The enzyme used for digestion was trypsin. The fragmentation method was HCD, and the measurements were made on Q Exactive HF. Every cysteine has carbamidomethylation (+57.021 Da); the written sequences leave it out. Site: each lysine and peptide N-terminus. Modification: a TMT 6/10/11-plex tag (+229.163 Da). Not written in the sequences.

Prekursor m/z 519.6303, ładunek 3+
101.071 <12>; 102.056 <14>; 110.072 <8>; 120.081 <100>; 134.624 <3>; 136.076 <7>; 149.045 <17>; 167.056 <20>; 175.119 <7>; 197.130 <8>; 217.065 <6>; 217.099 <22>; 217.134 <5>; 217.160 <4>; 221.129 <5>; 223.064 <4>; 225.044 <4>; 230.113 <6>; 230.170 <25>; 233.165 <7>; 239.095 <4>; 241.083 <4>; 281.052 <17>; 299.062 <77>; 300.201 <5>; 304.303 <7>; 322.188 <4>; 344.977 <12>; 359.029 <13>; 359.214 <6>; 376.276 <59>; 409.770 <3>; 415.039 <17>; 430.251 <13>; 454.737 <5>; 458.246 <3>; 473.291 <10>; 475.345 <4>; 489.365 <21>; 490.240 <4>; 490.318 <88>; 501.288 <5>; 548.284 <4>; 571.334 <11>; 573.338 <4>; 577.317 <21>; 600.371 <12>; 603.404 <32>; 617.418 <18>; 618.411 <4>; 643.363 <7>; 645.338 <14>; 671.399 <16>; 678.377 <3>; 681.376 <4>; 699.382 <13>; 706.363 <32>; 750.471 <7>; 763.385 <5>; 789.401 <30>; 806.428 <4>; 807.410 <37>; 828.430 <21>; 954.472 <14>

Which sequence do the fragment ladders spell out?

The 3+ precursor at m/z 519.6303 corresponds to a neutral mass of 1555.869 Da.

The y ladder begins at 19.018 (water plus a proton) and is read from the C-terminus:
y1 376.276: +357.258 = K(+229.16)
y2 490.318: +114.042 = N
y3 603.404: +113.086 = L/I
y4 750.471: +147.067 = F
Gap from the last y ion to MH+: 806.41 = residues not identified by this step

b ladder from the N-terminus, baseline proton = 1.007:
b1 359.214: +358.207 = E with the terminal +229.16
b2 430.251: +71.037 = A
b3 577.317: +147.066 = F
b4 706.363: +129.046 = E
b5 807.410: +101.047 = T
b6 954.472: +147.062 = F
Spacing between the final b ion and MH+ minus water: 584.39 = residues not identified by this step

Sequence matched: EAFETFINK (theoretical mass 1555.865 Da). Caveat: nothing in these steps tells L from I.

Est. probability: 0.99
Peak annotations: 120.081 imm F; 490.318 y2; 376.276 y1; 807.410 b5; 603.404 y3; 706.363 b4; 789.401 b5-H2O; 230.170 cleaved tag; 577.317 b3; 102.056 imm E; 954.472 b6; 430.251 b2; 473.291 y2-NH3; 750.471 y4; 359.214 b1